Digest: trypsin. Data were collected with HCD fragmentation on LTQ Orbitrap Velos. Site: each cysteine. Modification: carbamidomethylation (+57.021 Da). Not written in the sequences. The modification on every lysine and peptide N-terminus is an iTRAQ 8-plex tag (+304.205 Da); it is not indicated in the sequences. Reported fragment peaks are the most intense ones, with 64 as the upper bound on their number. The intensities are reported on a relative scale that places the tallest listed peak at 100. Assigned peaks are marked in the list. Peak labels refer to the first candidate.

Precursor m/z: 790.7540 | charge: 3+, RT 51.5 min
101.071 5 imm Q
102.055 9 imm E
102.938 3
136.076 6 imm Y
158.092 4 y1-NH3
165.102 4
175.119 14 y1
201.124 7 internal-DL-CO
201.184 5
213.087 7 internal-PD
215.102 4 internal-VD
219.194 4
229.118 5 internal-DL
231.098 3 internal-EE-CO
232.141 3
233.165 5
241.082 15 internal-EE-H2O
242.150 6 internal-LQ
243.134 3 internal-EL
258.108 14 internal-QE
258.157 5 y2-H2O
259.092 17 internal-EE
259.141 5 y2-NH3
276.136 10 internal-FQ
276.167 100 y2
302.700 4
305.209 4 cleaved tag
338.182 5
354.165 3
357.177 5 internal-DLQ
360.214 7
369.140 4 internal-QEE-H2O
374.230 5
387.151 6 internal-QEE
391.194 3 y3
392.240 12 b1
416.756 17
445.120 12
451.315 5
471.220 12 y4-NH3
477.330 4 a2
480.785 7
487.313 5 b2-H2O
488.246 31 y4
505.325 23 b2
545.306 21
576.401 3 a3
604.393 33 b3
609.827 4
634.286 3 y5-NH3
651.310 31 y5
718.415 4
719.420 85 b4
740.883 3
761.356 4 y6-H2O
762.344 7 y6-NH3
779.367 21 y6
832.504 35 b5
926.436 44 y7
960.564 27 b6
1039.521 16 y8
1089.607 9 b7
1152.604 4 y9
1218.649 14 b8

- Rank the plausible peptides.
  - SLVDLQEELLFQYPDTR: confident, 99%

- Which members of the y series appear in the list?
  y1, y2, y3, y4, y5, y6, y7, y8 and y9.

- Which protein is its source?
  Protein AATF (Aatf, Q9QYW0, Rattus norvegicus), residues 252 to 268.

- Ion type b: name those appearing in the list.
  b1, b2, b3, b4, b5, b6, b7 and b8.